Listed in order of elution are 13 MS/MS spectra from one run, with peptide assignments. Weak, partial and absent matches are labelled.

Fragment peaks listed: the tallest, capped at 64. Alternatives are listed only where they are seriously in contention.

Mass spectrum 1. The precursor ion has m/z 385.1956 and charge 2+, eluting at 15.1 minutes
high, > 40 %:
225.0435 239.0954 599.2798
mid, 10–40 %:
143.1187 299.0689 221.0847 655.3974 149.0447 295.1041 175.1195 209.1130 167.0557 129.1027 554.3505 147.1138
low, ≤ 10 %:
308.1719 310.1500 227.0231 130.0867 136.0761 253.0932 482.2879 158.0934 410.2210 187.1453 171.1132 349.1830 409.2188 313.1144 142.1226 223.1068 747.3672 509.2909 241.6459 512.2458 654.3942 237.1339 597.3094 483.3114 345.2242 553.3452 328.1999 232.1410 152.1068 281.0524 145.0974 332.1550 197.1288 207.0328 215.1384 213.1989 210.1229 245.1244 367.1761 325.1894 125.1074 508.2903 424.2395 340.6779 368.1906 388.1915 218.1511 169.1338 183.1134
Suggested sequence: AVSYSSR
Confidence in the match: 75%
Alternative assignments: none
Fragment assignments: 599.2798 -> y5, 143.1187 -> a2, 175.1195 -> y1, 136.0761 -> imm(Y), 158.0934 -> y1-17, 171.1132 -> b2, 349.1830 -> y3, 512.2458 -> y4, 332.1550 -> y3-17, 245.1244 -> y2-17

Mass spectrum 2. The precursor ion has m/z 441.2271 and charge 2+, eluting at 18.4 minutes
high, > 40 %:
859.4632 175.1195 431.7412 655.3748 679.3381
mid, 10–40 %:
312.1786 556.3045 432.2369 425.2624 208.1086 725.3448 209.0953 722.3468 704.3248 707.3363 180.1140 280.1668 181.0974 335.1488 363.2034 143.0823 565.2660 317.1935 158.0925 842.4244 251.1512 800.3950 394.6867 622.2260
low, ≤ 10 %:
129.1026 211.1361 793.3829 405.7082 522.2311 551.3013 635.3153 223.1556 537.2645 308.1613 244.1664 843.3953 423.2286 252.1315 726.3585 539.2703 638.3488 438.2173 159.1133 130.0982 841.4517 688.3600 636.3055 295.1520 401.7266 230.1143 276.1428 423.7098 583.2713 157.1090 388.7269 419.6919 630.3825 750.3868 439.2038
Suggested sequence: none found

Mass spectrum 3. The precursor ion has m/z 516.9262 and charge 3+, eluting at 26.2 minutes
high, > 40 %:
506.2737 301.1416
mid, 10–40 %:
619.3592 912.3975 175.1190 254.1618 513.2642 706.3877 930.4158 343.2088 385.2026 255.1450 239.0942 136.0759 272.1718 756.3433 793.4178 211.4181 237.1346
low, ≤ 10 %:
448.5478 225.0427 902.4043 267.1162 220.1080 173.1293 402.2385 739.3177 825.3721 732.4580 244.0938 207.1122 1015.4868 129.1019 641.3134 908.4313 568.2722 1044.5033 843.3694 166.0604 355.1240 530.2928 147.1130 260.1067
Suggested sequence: RPMQQDSSIYAPR
Confidence in the match: 99%
Alternative assignments: none
Modified residues: none
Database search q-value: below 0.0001
Organism: Brucella abortus
Fragment assignments: 506.2737 -> y4, 619.3592 -> y5, 912.3975 -> b8-18, 175.1190 -> y1, 254.1618 -> b2, 513.2642 -> b4, 706.3877 -> y6, 930.4158 -> b8, 343.2088 -> y3, 385.2026 -> b3, 255.1450 -> y2-17, 136.0759 -> imm(Y), 272.1718 -> y2, 756.3433 -> b6, 793.4178 -> y7, 237.1346 -> b2-17, 739.3177 -> b6-17, 825.3721 -> b7-18, 244.0938 -> int(QD), 641.3134 -> b5, 908.4313 -> y8, 843.3694 -> b7, 260.1067 -> int(MQ)

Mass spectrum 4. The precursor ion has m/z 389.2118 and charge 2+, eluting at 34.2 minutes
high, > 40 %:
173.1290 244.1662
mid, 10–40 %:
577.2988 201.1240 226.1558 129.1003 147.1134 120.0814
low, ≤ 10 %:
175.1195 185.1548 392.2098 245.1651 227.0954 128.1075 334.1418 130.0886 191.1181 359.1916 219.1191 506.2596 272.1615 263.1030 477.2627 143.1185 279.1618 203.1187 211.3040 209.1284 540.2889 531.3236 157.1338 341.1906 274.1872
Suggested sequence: SLAFDPK
Confidence in the match: 99%
Alternative assignments: none
Modified residues: none
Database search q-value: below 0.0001
Organism: Brucella abortus
Fragment assignments: 173.1290 -> a2, 244.1662 -> y2, 577.2988 -> y5, 201.1240 -> b2, 226.1558 -> y2-18, 147.1134 -> y1, 120.0814 -> imm(F), 334.1418 -> int(AFD), 130.0886 -> y1-17, 359.1916 -> y3, 506.2596 -> y4, 272.1615 -> b3, 263.1030 -> int(FD)

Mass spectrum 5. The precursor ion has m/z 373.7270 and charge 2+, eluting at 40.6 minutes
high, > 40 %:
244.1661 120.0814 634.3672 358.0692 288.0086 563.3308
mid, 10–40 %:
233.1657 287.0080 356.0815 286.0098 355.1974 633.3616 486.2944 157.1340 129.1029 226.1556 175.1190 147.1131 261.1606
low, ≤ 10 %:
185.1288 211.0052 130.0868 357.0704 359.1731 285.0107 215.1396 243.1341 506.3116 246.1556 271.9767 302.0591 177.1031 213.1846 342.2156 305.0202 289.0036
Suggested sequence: LTTGLNK
Confidence in the match: 50%
Alternative assignments: none
Fragment assignments: 355.1974 -> b4-18, 633.3616 -> y6, 486.2944 -> b5, 129.1029 -> y1-18, 147.1131 -> y1, 261.1606 -> y2, 130.0868 -> y1-17, 215.1396 -> b2

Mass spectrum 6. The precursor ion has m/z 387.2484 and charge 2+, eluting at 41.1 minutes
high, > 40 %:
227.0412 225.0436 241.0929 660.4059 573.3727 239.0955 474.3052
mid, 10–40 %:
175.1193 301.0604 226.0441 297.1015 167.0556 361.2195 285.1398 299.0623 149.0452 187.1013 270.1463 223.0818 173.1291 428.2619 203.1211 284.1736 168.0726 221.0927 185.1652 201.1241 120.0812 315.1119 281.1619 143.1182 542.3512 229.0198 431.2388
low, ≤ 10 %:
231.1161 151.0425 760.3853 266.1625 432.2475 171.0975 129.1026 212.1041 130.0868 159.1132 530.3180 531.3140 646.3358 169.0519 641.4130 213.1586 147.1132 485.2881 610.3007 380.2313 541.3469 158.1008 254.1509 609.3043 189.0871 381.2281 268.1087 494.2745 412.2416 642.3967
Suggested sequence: no reliable match

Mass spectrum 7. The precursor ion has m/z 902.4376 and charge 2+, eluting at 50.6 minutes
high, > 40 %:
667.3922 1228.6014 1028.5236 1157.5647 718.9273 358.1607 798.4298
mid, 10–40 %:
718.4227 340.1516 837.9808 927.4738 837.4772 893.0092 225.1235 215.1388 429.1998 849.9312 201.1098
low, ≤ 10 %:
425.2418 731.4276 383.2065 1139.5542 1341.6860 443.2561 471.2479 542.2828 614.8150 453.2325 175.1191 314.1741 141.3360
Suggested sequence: unknown

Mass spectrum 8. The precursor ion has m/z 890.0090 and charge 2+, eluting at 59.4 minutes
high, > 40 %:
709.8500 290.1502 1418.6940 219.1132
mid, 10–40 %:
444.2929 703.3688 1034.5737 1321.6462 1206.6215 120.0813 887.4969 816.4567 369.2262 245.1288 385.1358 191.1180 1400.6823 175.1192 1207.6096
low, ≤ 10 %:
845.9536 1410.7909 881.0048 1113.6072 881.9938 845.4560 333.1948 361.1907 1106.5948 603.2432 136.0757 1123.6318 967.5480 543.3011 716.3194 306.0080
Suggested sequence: LGMGALLGVAQGSVRPPR
Confidence in the match: 90%
Alternative assignments: none
Modified residues: none
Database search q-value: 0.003
Organism: Brucella abortus
Fragment assignments: 369.2262 -> y3, 175.1192 -> y1, 1410.7909 -> b15, 881.0048 -> precursor-18^2, 1123.6318 -> y11, 967.5480 -> y9, 543.3011 -> b6

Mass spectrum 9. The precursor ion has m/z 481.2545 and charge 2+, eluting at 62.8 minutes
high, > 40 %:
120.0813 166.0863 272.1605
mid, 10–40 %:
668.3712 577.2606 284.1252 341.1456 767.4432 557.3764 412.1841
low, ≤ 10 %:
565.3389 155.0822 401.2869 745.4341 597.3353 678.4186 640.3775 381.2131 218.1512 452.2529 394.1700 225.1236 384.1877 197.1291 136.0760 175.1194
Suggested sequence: unknown

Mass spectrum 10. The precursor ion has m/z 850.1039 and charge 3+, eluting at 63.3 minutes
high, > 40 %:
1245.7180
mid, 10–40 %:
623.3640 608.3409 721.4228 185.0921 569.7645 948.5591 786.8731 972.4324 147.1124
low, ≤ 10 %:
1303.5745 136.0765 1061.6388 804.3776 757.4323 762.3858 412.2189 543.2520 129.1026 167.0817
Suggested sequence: unidentified

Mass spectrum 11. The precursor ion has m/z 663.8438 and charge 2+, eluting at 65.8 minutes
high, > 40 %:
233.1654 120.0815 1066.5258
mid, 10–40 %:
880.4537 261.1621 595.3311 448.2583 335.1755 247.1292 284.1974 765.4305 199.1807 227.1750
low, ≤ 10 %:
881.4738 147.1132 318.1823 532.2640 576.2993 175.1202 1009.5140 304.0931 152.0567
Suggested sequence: no reliable match

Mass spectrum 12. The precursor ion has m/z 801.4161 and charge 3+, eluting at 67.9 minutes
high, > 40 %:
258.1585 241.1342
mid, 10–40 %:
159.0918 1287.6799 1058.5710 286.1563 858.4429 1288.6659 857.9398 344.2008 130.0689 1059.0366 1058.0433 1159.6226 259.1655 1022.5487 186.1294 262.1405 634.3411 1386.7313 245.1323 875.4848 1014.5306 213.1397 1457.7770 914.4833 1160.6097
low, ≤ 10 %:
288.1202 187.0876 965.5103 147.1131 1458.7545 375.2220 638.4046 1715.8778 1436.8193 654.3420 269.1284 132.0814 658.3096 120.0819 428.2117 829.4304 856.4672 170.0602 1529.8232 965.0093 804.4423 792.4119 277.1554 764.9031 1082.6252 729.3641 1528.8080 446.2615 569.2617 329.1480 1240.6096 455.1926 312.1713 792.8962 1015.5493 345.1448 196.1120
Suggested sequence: no confident match
Several fragments fit a peptide of similar m/z: WVADTLGEAAVGAHFAAVSTALDK (3+), giving 147.1131 -> y1, 262.1405 -> y2, 286.1563 -> b2, 375.2220 -> y3, 446.2615 -> y4, 634.3411 -> y6, 804.4423 -> y8, 875.4848 -> y9, 1022.5487 -> y10, 1386.7313 -> y14, 1457.7770 -> y15, 1528.8080 -> y16

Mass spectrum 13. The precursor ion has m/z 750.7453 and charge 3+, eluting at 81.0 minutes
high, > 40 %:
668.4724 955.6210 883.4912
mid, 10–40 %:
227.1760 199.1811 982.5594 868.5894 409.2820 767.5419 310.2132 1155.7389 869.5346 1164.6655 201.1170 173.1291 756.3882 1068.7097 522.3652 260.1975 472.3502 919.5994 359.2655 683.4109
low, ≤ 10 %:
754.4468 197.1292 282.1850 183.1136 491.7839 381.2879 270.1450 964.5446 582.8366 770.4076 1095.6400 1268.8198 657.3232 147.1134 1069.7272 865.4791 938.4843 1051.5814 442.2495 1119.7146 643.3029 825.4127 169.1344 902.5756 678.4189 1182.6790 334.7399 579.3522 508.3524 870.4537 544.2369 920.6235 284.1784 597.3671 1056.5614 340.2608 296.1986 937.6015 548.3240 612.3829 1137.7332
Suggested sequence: no reliable match
Several fragments fit a peptide of similar m/z: LLLGSQAAEVLSLSTVPVLVIK (3+), giving 147.1134 -> y1, 227.1760 -> b2, 260.1975 -> y2, 340.2608 -> b3, 359.2655 -> y3, 472.3502 -> y4, 668.4724 -> y6, 683.4109 -> b7, 754.4468 -> b8, 767.5419 -> y7, 868.5894 -> y8, 883.4912 -> b9, 955.6210 -> y9, 982.5594 -> b10, 1068.7097 -> y10, 1095.6400 -> b11, 1155.7389 -> y11, 1182.6790 -> b12, 1268.8198 -> y12

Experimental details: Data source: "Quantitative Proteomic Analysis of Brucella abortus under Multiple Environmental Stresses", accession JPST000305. The biological material was derived from Brucella abortus. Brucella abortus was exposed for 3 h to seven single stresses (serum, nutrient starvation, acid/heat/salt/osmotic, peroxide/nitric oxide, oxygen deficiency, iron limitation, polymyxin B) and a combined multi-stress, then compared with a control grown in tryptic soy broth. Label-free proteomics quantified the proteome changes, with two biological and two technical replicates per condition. The sample: strain: 104-M; material: cells. The peptides result from digestion with trypsin. Acquisition instrument: Q Exactive.